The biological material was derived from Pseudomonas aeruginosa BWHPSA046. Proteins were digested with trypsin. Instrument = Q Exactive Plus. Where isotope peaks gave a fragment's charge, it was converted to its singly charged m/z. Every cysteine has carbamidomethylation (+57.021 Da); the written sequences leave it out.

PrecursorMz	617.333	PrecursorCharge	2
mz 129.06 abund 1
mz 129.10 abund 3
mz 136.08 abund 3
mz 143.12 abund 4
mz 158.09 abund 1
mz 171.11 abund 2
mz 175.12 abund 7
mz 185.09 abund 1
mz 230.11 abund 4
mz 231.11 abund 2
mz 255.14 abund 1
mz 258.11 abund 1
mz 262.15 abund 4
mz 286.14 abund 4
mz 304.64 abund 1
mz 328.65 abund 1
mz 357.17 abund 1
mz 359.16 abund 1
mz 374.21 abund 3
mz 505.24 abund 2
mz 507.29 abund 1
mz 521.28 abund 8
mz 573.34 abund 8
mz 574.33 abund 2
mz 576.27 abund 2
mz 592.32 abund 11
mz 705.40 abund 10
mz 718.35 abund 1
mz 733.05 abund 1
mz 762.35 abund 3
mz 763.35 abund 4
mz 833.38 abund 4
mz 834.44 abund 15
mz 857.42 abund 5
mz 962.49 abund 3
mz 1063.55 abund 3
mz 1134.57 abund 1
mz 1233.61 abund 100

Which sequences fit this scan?
GLTQELAFGAAR, 99%

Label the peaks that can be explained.
143.12 = a2 | 158.09 = y1-NH3 | 171.11 = b2 | 175.12 = y1 | 359.16 = internal TQE | 374.21 = y4 | 521.28 = y5 | 592.32 = y6 | 705.40 = y7 | 834.44 = y8 | 962.49 = y9 | 1063.55 = y10